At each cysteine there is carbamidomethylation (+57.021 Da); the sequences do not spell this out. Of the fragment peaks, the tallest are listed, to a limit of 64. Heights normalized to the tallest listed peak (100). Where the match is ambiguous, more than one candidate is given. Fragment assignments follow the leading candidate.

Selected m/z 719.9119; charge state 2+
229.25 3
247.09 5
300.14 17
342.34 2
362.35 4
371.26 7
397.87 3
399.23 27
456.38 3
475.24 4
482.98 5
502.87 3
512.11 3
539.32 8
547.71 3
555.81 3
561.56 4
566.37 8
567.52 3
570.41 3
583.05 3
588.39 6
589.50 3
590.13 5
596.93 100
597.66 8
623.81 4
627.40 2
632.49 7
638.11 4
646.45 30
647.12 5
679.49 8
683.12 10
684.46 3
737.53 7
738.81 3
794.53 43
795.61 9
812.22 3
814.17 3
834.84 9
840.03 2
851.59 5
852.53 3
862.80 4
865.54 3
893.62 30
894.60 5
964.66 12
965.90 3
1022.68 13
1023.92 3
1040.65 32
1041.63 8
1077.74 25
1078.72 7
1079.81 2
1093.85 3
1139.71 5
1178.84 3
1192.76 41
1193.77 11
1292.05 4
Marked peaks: 247.09 y2; 362.35 y3; 475.24 y4; 588.39 y5; 1040.65 y9; 1139.71 y10; 300.14 b3; 399.23 b4; 737.53 b7; 851.59 b8; 964.66 b9; 1077.74 b10; 539.32 b10++; 1192.76 b11; 596.93 b11++; 646.45 b12++; 229.25 y2-H2O; 684.46 y6-H2O; 1022.68 y9-H2O; 371.26 a4; 852.53 b8 isotope; 1041.63 y9 isotope; 1078.72 b10 isotope; 1193.77 b11 isotope
Ranking:
  VAEVPKINLLDVE (firm, 99%)
Modified residues: none
Molecular formula: C65H111N15O21
Calculated mass: 1437.8079 Da
Precursor mass error: +0.9 ppm
Protein match: Ubiquitin fusion degradation protein 1 (ufd1, O42915)
Protein positions: 261-273
Organism: Schizosaccharomyces pombe

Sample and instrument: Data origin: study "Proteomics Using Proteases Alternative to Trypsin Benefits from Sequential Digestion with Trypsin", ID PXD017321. Organism of origin: Schizosaccharomyces pombe OY26. Run on LTQ Orbitrap Elite, fragmented with CID. Low-resolution MS/MS; allow 0.5 m/z on fragment masses.